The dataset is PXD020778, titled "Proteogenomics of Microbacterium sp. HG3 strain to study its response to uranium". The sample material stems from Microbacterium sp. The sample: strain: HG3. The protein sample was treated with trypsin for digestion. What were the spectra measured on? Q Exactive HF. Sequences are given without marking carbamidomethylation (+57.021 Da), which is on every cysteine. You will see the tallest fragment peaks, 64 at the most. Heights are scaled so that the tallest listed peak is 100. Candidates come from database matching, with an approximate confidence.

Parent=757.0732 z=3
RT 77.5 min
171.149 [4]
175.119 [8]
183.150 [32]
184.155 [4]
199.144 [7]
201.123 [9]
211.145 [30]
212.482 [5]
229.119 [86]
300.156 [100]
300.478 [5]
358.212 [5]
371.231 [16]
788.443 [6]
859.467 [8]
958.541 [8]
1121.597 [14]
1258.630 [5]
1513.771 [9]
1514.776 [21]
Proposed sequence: LDAVPIFPASHYVAGTDVIQR, strong, 90%
Modified residues: none
Elemental formula: C104H161N27O30
Mass error: +3.3 ppm
Explained intensity: 82%
Bonds covered: 7 of 20
Protein match: Excinuclease ABC subunit UvrB (uvrB, A0ACD4BAM0)
Measured neutral mass: 2268.198 Da
Peak annotations:
175.12	y1
183.15	internal-PI-CO
184.16	internal-PI-CO isotope
201.12	a2
211.15	internal-PI
229.12	b2
300.16	b3
358.21	internal-PIF
859.47	y8
958.54	y9
1121.60	y10
1513.77	y14